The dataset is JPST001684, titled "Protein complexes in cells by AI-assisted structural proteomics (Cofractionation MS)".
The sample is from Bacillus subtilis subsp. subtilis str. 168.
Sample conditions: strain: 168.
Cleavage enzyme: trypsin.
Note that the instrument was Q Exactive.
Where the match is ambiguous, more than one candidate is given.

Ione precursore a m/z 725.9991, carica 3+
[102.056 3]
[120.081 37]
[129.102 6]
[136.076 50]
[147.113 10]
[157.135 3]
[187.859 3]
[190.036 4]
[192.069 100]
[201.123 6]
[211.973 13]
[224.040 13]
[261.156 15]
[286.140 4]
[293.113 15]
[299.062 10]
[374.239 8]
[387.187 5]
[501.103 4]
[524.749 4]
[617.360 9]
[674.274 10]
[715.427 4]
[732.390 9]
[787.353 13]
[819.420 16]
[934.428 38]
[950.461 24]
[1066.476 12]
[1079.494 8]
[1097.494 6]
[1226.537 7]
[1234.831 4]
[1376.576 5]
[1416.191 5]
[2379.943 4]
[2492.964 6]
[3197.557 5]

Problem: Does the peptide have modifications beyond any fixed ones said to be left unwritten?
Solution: Yes - deamidation on N5.

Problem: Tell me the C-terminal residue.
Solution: K (lysine).

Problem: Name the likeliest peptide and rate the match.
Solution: TREGN[Deamidated]DLFYEMSDSGVINK
Match confidence: 0.90

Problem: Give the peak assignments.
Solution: 147.113 y1 | 261.156 y2 | 374.239 y3 | 617.360 y6 | 732.390 y7 | 819.420 y8 | 950.461 y9 | 1079.494 y10 | 674.274 b6 | 787.353 b7 | 934.428 b8 | 1097.494 b9 | 1226.537 b10 | 129.102 y1-H2O | 293.113 internal YE | 102.056 immonium E | 120.081 immonium F | 136.076 immonium Y

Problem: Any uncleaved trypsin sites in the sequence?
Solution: After R2; 1 in total.

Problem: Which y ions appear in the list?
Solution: y1, y2, y3, y6, y7, y8, y9 and y10.

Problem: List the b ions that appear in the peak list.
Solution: b6, b7, b8, b9 and b10.

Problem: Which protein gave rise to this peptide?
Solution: ATP synthase subunit beta (atpD, P37809), residues 192 to 210.